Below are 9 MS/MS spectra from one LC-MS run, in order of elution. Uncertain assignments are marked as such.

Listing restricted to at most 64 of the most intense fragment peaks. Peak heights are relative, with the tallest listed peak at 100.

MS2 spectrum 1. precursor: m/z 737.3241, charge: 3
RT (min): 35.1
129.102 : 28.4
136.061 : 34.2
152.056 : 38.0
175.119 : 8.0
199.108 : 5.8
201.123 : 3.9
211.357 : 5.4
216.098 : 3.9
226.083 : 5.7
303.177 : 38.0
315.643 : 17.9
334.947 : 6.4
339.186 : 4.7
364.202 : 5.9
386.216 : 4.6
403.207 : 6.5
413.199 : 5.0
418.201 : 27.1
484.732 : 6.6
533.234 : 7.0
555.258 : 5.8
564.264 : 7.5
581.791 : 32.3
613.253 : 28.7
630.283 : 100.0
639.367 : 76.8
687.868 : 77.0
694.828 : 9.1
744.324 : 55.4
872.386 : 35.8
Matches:
* KPMKTS[Phospho]PEMDIQNPDDGAR - 80%
* KPMKT[Phospho]SPEMDIQNPDDGAR - 10%
The doubt is over which residue is modified.
Fragment assignments, taking the likeliest candidate:
175.119: y1
303.177: y3
315.643: y6²⁺
339.186: b3-H2O
418.201: y4
484.732: y9-NH3²⁺
533.234: y5
564.264: b10-H3PO4²⁺
613.253: b10²⁺
630.283: y6
744.324: y7
872.386: y8

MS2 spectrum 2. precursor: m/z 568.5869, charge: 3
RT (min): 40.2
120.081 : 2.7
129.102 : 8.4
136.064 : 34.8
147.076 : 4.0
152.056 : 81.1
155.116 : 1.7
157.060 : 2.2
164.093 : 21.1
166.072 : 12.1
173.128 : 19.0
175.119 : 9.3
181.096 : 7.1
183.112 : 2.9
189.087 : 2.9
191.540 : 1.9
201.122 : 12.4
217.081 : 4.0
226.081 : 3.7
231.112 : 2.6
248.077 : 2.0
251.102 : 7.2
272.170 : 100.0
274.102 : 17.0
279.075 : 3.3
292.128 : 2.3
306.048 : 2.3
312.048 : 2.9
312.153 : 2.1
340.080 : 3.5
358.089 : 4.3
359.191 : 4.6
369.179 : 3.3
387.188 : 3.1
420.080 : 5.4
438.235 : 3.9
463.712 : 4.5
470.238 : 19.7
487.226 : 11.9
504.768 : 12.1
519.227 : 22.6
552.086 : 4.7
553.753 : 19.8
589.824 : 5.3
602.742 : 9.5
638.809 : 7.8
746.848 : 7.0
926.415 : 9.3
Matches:
* ISEGLPT[Phospho]PTKM[Oxidation]T[Phospho]PR - 90%
* ISEGLPT[Phospho]PT[Phospho]KM[Oxidation]TPR - 5%
The doubt is over which residue is modified.
Fragment assignments, taking the likeliest candidate:
173.128: a2
175.119: y1
183.112: b2-H2O
201.122: b2
272.170: y2
274.102: internal SEG
312.153: b3-H2O
359.191: a4
369.179: b4-H2O
387.188: b4
463.712: y7²⁺
553.753: y9-H3PO4²⁺
602.742: y9²⁺
638.809: y11-H3PO4²⁺
746.848: y13-H3PO4²⁺
926.415: y7

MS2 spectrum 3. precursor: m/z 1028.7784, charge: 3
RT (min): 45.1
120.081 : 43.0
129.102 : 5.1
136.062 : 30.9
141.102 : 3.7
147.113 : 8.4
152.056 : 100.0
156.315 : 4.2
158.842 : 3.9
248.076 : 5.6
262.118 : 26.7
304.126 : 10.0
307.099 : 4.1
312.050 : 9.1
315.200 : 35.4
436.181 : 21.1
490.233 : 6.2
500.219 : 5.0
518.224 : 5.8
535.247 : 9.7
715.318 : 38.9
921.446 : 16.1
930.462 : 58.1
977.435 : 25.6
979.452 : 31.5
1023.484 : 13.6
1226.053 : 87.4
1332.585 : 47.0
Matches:
* SSFNVSDVARPEAAGS[Phospho]PPEEGGC[Carbamidomethyl]TEGTPAK - 50%
* SSFNVS[Phospho]DVARPEAAGSPPEEGGC[Carbamidomethyl]TEGTPAK - 10%
The doubt is over which residue is modified.
Fragment assignments, taking the likeliest candidate:
120.081: F immonium
129.102: y1-H2O
147.113: y1
304.126: b3-H2O
315.200: y3
436.181: b4
518.224: b5-NH3
535.247: b5
715.318: y14²⁺
977.435: y10
1332.585: y13

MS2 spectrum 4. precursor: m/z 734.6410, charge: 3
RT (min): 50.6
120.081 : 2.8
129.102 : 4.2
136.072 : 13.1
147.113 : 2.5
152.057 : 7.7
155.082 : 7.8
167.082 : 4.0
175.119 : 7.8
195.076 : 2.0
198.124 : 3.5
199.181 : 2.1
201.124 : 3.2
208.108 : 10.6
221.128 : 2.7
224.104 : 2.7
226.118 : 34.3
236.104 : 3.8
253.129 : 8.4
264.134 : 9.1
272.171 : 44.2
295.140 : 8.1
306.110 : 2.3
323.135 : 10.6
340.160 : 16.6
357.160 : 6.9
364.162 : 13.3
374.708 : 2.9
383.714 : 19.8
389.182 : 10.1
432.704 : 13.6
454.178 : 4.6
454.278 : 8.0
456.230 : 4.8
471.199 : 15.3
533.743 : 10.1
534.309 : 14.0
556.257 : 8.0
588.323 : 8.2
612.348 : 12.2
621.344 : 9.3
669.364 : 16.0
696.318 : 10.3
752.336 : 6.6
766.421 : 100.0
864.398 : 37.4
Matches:
* NPQMPQYSS[Phospho]PQPGSALS[Phospho]PR - 70%
* NPQMPQYS[Phospho]SPQPGSALS[Phospho]PR - 25%
The doubt is over which residue is modified.
Fragment assignments, taking the likeliest candidate:
155.082: internal PG
175.119: y1
195.076: b2-NH3
198.124: internal PQ-CO
226.118: internal PQ
272.171: y2
323.135: b3-NH3
340.160: b3
357.160: internal PQM
383.714: y8-H3PO4²⁺
389.182: internal PQY
432.704: y8²⁺
454.178: b4-NH3
454.278: y4-H3PO4
471.199: b4
612.348: y6-H3PO4
669.364: y7-H3PO4
696.318: b6
766.421: y8-H3PO4
864.398: y8

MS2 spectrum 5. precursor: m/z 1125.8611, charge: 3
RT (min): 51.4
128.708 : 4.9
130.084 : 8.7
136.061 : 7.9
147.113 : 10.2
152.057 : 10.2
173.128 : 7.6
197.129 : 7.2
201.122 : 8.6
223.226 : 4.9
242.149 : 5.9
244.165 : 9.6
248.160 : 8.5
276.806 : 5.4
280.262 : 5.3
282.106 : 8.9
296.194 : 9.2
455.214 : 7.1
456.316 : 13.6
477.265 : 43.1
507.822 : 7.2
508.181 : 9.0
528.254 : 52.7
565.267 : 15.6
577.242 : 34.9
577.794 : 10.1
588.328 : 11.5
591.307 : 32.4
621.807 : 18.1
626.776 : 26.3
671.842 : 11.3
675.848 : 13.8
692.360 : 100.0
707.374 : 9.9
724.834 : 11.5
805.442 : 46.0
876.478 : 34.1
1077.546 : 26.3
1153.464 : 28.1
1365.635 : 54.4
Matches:
* S[Phospho]PDKTESSLQVITVTSEQC[Carbamidomethyl]NTNALTNTQTK - 65%
* SPDKTESS[Phospho]LQVITVTSEQC[Carbamidomethyl]NTNALTNTQTK - 10%
* SPDKTES[Phospho]SLQVITVTSEQC[Carbamidomethyl]NTNALTNTQTK - 10%
* SPDKT[Phospho]ESSLQVITVTSEQC[Carbamidomethyl]NTNALTNTQTK - 5%
The doubt is over which residue is modified.
Fragment assignments, taking the likeliest candidate:
130.084: y1-NH3
147.113: y1
173.128: internal SL-CO
201.122: internal SL
242.149: internal LQ
248.160: y2
282.106: b3-H3PO4
477.265: y4
508.181: b4
528.254: b10-H3PO4²⁺
577.242: b10²⁺
577.794: b11-H3PO4²⁺
591.307: y5
626.776: b11²⁺
692.360: y6
724.834: b13-H2O²⁺
805.442: y7
876.478: y8
1153.464: b10
1365.635: b12

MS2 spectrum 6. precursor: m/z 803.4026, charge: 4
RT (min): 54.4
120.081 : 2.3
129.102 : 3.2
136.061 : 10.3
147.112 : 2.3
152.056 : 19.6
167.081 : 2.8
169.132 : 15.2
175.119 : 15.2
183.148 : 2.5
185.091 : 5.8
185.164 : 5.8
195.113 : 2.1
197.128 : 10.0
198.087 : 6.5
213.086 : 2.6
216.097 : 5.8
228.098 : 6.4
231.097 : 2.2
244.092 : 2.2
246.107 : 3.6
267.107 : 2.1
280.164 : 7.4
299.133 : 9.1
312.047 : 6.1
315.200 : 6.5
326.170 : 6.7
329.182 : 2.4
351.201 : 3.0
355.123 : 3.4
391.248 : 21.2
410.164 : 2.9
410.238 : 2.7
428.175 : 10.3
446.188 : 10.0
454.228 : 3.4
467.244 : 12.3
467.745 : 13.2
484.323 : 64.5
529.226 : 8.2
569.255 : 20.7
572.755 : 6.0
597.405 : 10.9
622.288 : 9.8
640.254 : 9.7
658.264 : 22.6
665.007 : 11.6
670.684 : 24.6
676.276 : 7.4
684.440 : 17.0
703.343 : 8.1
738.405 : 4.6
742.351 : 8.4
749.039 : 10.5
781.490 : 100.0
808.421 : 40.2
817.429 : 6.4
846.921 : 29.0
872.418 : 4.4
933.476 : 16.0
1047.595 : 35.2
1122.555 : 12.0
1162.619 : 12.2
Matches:
* LVNTLNTIPSLGQS[Phospho]PGPVVVSNNSSAHGSQR - 45%
* LVNTLNTIPS[Phospho]LGQSPGPVVVSNNSSAHGSQR - 10%
The doubt is over which residue is modified.
Fragment assignments, taking the likeliest candidate:
175.119: y1
185.164: a2
410.238: b4-H2O
572.755: y11²⁺
622.288: y12²⁺
738.405: b7-H2O
742.351: y7
846.921: y17²⁺
1122.555: y23-H3PO4²⁺

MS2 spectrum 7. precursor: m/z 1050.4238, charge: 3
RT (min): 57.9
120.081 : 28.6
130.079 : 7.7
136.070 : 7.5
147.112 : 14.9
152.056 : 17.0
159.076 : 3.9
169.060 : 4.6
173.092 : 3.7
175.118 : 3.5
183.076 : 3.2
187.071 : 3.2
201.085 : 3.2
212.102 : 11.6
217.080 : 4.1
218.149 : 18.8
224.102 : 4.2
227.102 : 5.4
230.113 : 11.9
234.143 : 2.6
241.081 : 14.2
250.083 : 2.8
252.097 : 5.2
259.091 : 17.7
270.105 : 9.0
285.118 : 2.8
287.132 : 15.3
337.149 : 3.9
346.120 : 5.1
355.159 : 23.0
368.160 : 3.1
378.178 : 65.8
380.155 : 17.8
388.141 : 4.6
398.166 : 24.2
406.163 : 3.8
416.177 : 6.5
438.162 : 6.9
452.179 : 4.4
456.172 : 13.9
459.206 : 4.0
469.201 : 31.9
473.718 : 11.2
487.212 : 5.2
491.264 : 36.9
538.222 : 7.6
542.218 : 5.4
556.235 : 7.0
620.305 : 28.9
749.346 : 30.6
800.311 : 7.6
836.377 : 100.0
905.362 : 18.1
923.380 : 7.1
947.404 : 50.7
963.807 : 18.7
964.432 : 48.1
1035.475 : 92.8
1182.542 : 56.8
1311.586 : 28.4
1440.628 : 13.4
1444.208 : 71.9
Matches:
* EGTQASEGYFSQS[Phospho]QEEEFAQSEELC[Carbamidomethyl]AK - 55%
* EGTQASEGYFS[Phospho]QSQEEEFAQSEELC[Carbamidomethyl]AK - 40%
The doubt is over which residue is modified.
Fragment assignments, taking the likeliest candidate:
120.081: F immonium
147.112: y1
159.076: a2
169.060: b2-H2O
187.071: b2
212.102: internal TQ-H2O
217.080: internal SE
218.149: y2
230.113: internal TQ
241.081: internal EE-H2O
259.091: internal EE
270.105: b3-H2O
287.132: internal GTQ
346.120: internal SEE
368.160: internal GYF
378.178: y3
398.166: b4-H2O
416.177: b4
459.206: internal SEEL
469.201: b5-H2O
473.718: y8-H2O²⁺
487.212: b5
491.264: y4
556.235: b6-H2O
620.305: y5
749.346: y6
836.377: y7
905.362: b9-H2O
923.380: b9
947.404: y8-NH3
964.432: y8
1035.475: y9
1182.542: y10
1311.586: y11
1440.628: y12

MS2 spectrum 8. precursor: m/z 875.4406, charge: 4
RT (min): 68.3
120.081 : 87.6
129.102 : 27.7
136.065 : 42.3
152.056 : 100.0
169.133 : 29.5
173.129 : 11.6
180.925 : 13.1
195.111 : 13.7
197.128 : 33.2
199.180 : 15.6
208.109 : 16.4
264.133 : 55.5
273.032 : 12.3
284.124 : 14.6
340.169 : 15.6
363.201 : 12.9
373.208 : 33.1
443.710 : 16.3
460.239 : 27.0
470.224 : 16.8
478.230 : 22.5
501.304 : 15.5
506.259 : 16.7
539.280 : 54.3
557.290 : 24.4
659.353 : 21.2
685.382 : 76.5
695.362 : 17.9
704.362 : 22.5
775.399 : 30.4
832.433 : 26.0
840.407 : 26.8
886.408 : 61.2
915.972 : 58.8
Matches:
* KILDPNTGEPAPVLSS[Phospho]PPPADVSTFLAFPSPEK - 20%
* KILDPNT[Phospho]GEPAPVLSSPPPADVSTFLAFPSPEK - 15%
* KILDPNTGEPAPVLSSPPPADVS[Phospho]TFLAFPSPEK - 10%
* KILDPNTGEPAPVLS[Phospho]SPPPADVSTFLAFPSPEK - 5%
The doubt is over which residue is modified.
Fragment assignments, taking the likeliest candidate:
120.081: F immonium
129.102: y1-H2O
169.133: b3-H2O²⁺
284.124: internal GEP
363.201: internal PPPA
373.208: y3
460.239: y4
470.224: internal PADVS
478.230: internal PPPAD
539.280: y5-H2O
557.290: y5
704.362: y6
775.399: y7

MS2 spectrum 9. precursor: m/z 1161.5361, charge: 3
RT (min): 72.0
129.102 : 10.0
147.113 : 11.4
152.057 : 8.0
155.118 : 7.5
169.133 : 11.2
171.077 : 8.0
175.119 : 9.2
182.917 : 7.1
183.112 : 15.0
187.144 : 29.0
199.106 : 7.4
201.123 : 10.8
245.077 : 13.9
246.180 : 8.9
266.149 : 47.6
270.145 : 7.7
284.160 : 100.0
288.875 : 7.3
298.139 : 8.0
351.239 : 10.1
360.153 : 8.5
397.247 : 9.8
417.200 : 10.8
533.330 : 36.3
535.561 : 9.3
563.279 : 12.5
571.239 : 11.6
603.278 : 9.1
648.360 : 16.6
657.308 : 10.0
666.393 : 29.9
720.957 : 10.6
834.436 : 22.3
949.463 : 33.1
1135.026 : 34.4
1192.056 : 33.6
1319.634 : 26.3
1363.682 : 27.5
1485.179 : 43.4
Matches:
* LSTIDESGSILSDISFDKTDES[Phospho]LDWDSSLVK - 35%
* LSTIDESGSILSDIS[Phospho]FDKTDESLDWDSSLVK - 20%
* LSTIDESGSILS[Phospho]DISFDKTDESLDWDSSLVK - 15%
* LSTIDESGSILSDISFDKT[Phospho]DESLDWDSSLVK - 15%
The doubt is over which residue is modified.
Fragment assignments, taking the likeliest candidate:
129.102: y1-H2O
147.113: y1
183.112: b2-H2O
201.123: b2
245.077: internal DE
246.180: y2
284.160: b3-H2O
397.247: b4-H2O
417.200: internal STID
533.330: y5
648.360: y6
834.436: y7
949.463: y8
1135.026: y20-H3PO4²⁺

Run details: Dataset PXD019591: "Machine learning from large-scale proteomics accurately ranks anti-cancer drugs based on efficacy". The origin of the sample is Homo sapiens. Proteolysis was carried out with trypsin. Instrument of acquisition: Q Exactive Plus.